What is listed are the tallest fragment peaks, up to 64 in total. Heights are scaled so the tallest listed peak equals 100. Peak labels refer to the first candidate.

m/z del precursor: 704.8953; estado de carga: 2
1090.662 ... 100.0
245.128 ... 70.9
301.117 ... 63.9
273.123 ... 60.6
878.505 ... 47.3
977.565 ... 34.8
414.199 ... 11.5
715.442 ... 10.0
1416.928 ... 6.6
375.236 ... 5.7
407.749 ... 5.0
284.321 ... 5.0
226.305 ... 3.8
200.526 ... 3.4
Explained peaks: 301.117 b2-H2O; 375.236 y3; 414.199 b3-H2O; 715.442 y6; 878.505 y7; 977.565 y8; 1090.662 y9
Potential peptides:
* (+42.01)-FEIVYNLLSLR | 0.99
Modified residues: acetylation on the N-terminus
Elemental formula: C67H105N15O18
Theoretical neutral mass: 1407.7762 Da
From protein: NADH dehydrogenase [ubiquinone] iron-sulfur protein 3, mitochondrial (NDUFS3, O75489)
Location: 126-136
Organism: Homo sapiens
Observed mass: 1407.776 Da
Order not fixed by the main ion series: F1-E2, N6-L8, S9-R11

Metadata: The analysed material came from Homo sapiens. Protease for the digest: trypsin. Precursors were fragmented using HCD.